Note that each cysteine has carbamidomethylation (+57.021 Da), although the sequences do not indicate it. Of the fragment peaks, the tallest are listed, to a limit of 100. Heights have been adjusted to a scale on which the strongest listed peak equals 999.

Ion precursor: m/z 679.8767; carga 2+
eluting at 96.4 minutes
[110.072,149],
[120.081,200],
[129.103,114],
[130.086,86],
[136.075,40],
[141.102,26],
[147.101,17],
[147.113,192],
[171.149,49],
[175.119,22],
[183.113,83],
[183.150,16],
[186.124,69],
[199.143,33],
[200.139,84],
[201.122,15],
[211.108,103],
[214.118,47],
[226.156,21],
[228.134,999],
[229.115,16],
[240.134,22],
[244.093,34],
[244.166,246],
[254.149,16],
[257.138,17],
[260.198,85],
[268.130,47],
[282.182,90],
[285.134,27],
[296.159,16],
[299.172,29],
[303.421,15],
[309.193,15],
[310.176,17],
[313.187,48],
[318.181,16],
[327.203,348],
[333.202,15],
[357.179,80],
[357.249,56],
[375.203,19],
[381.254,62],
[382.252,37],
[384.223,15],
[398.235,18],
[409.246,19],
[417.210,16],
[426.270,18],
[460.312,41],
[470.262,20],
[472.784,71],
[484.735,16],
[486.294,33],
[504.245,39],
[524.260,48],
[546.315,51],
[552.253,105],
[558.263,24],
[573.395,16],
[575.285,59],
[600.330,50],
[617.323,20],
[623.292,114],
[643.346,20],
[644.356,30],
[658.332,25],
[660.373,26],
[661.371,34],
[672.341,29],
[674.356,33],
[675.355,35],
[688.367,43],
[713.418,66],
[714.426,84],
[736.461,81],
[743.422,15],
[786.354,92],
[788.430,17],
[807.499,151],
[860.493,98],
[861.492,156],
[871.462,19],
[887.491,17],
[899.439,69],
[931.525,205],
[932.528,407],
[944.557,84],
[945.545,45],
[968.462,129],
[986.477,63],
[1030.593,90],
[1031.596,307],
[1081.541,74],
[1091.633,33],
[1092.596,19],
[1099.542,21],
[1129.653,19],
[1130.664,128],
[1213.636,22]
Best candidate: AD(-18.01)VFHAYLSLLK
Confidence in the match: 0.85
Not ruled out: none close
PTMs: dehydration on D2
Molecular formula: C66H99N15O16
Monoisotopic mass: 1357.7394 Da
Precursor error: -0.4 ppm
Explained intensity: 30%
Backbone bonds with an ion: 10 of 11
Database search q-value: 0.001
Taxon: Homo sapiens
Order not fixed by the main ion series: D2-V3
Interpreted peaks: imm. H = 110.072, imm. F = 120.081, y1-18 = 129.103, y1-17 = 130.086, imm. Y = 136.075, y1 = 147.113, a3 = 240.134, y2 = 260.198, b3 = 268.130, y4 = 460.312, y8^2 = 472.784, b9-18^2 = 484.735, a5 = 524.260, y9^2 = 546.315, b5 = 552.253, y5 = 573.395, b6 = 623.292, y11^2 = 644.356, y6 = 736.461, b7 = 786.354, y7 = 807.499, b8 = 899.439, y8 = 944.557, b9-18 = 968.462, b9 = 986.477, b10-18 = 1081.541, y9 = 1091.633, b10 = 1099.542

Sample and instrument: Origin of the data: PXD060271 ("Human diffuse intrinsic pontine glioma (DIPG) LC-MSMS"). The sample originates from Homo sapiens. The sample: material: cells; extract: anti-Flag immunoprecipitation. Peptides were generated by digestion with trypsin. Fragmentation by HCD; spectra measured on Q Exactive HF.